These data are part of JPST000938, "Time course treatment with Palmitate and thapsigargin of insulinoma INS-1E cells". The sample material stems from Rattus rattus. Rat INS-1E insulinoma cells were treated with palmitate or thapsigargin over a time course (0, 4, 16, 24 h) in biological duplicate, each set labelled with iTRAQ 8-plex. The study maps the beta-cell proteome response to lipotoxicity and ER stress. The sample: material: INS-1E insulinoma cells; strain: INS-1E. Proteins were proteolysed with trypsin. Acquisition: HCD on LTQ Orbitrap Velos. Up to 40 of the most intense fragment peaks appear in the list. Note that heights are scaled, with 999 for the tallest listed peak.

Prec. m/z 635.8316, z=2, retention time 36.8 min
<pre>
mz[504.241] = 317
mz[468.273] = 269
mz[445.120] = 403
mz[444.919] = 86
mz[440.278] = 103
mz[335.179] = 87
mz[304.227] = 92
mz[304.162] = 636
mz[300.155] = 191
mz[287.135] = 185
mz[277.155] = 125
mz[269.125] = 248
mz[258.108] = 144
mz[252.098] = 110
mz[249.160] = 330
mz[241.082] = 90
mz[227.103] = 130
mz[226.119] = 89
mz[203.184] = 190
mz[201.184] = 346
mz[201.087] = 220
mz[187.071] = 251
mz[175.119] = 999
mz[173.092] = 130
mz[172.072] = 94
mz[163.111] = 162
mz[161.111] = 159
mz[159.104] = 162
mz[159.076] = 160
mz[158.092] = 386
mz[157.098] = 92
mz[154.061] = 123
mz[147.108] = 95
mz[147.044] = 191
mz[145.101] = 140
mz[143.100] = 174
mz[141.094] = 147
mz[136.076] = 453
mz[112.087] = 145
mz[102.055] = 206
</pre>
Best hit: (+304.21)-YLADAEER [99%]
Elemental formula: C48[13C]7H87N14[15N]O19; Precursor mass error: -1.7 ppm; Explained intensity: 47%; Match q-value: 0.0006; Protein: ubiquitinyl hydrolase 1 (Otud7b, A0A0G2K5N0); Position in protein: 655-662; Precursor neutral mass: 1269.649 Da; Order taken from the database: L2-D4, A5-E6
Explained peaks:
* 102.055 = imm E
* 112.087 = imm R-NH3
* 136.076 = imm Y
* 158.092 = y1-NH3
* 175.119 = y1
* 258.108 = internal-ADA
* 287.135 = y2-NH3
* 300.155 = internal-LAD
* 304.162 = y2
* 440.278 = a1
* 468.273 = b1
* 504.241 = y4